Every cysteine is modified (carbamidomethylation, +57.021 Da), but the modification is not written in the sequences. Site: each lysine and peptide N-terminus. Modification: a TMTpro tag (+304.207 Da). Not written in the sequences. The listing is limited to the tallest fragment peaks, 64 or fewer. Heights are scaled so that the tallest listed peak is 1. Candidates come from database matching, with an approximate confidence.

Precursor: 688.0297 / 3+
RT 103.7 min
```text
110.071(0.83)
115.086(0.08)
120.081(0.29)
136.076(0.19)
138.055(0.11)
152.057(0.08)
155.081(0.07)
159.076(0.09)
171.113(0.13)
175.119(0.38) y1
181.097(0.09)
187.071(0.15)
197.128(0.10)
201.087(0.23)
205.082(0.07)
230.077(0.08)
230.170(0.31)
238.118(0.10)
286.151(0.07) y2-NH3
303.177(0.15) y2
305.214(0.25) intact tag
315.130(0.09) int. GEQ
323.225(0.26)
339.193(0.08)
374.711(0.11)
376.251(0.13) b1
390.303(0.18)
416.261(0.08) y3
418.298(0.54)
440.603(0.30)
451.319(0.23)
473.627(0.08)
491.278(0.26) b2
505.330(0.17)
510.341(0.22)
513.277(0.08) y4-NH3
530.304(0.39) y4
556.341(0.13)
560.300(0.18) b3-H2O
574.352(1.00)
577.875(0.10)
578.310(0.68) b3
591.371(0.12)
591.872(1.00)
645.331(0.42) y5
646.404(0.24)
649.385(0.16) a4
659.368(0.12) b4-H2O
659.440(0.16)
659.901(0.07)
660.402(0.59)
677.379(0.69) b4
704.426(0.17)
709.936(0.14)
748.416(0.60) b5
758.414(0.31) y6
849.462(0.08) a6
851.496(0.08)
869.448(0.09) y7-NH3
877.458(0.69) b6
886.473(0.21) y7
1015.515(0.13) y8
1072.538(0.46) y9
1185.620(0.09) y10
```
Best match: ADSVAELGEQIDNLQR [99%]
Modified residues: only the fixed ones
Chemical formula: C80[13C]7H145N23[15N]2O32
Monoisotopic mass: 2061.0663 Da
Intensity explained: 43%
Measured neutral mass: 2061.067 Da
Cleavage: one end was not made by the enzyme
Residues whose order the peaks leave open: none

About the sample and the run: Sample origin: Homo sapiens. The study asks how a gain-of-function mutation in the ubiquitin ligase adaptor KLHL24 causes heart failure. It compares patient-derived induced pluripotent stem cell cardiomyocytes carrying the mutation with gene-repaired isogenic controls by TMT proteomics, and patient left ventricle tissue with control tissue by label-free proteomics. Digest: trypsin. Instrument: Orbitrap Exploris 480; fragmentation: HCD.